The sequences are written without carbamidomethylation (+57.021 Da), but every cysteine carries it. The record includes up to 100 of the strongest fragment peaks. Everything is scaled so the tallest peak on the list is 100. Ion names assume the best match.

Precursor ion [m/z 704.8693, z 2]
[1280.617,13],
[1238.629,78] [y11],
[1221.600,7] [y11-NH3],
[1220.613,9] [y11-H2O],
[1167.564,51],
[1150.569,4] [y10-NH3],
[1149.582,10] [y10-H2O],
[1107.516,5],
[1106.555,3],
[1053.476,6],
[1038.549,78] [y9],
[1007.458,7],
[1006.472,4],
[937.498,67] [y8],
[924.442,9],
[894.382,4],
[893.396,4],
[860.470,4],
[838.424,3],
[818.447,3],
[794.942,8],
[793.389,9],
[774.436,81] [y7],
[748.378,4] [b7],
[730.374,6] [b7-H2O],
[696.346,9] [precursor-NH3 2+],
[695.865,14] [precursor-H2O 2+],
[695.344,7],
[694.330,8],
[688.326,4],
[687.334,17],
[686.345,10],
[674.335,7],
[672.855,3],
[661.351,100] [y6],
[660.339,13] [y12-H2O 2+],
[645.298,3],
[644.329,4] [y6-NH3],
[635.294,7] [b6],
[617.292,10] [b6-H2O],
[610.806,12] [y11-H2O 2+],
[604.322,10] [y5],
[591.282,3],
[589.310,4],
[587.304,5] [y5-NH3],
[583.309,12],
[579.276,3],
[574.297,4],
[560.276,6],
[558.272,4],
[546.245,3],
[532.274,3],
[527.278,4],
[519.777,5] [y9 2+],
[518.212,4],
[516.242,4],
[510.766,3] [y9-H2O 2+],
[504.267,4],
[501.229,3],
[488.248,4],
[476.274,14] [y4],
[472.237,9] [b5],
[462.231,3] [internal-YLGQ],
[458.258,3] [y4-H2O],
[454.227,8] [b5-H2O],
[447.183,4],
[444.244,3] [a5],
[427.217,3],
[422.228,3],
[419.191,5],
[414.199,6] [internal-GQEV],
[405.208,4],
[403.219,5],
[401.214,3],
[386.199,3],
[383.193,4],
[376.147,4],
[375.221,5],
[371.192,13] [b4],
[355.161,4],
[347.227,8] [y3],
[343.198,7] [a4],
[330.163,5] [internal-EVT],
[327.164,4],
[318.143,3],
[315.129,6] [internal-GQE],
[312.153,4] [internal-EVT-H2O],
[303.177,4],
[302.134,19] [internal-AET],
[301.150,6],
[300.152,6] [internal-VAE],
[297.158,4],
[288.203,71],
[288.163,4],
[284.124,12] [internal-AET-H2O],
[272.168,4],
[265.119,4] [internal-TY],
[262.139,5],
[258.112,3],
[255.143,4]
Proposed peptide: AVAETYLGQEVTK [very strong, 99%]
PTMs: none | Elemental formula: C62H101N15O22 | Monoisotopic mass: 1407.7246 Da | Mass error: -0.4 ppm | Explained intensity: 61% | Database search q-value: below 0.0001 | Source protein: Chaperone protein DnaK (MXAN_2747, Q1D8Q9) | Neutral mass: 1407.724 Da | Order not fixed by the main ion series: A1-V2, A3-E4, V11-K13

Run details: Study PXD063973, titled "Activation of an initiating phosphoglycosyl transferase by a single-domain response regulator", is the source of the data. The sample was taken from Myxococcus xanthus DK 1622. Experimental condition: strain: DK1622 background; material: cells. Enzyme used for proteolysis: trypsin. Measured on Orbitrap Exploris 480 (HCD).